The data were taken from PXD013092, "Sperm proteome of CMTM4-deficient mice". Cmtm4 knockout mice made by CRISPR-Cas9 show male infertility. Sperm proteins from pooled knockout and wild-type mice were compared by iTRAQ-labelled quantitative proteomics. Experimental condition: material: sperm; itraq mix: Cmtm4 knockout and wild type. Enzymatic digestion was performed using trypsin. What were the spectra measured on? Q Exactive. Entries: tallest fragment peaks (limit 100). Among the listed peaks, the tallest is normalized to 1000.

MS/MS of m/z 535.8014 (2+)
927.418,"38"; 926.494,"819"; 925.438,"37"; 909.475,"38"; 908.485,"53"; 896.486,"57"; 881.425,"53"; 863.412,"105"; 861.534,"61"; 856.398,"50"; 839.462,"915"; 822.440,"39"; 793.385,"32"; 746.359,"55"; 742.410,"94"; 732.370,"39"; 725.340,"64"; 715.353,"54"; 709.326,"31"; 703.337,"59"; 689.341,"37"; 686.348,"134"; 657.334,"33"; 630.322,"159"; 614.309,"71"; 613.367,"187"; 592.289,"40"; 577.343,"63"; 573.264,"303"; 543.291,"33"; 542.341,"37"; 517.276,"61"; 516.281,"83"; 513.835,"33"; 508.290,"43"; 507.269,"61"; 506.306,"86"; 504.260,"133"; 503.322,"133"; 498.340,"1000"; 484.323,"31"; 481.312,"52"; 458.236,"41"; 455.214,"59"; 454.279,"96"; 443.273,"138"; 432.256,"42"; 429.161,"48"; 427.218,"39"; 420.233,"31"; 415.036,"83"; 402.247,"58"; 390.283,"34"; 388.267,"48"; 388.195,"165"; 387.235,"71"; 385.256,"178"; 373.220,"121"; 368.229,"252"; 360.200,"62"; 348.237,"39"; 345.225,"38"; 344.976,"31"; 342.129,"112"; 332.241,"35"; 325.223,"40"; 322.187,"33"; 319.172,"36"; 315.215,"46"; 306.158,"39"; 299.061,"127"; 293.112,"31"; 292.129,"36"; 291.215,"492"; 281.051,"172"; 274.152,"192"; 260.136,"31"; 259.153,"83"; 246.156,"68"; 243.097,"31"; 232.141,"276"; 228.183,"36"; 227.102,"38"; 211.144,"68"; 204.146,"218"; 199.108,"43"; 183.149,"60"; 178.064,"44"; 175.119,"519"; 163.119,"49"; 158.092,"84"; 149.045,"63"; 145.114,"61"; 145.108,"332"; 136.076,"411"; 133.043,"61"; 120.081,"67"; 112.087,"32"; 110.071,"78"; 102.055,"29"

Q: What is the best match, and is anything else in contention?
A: [iTRAQ4plex]-SPEDLPLR
How sure: 0.99

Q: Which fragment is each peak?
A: {"imm. E": 102.055, "imm. R-NH3": 112.087, "whole tag": 145.108, "y1-NH3": 158.092, "y1": 175.119, "a1": 204.146, "b1": 232.141, "int. PED": 342.129, "y3-NH3": 368.229, "y3": 385.256, "y7++": 420.233, "int. PEDL": 455.214, "b3": 458.236, "y4-NH3": 481.312, "y4": 498.340, "b4": 573.264, "y5": 613.367, "b5": 686.348, "y6": 742.410, "y7-NH3": 822.440, "y7": 839.462, "b7": 896.486}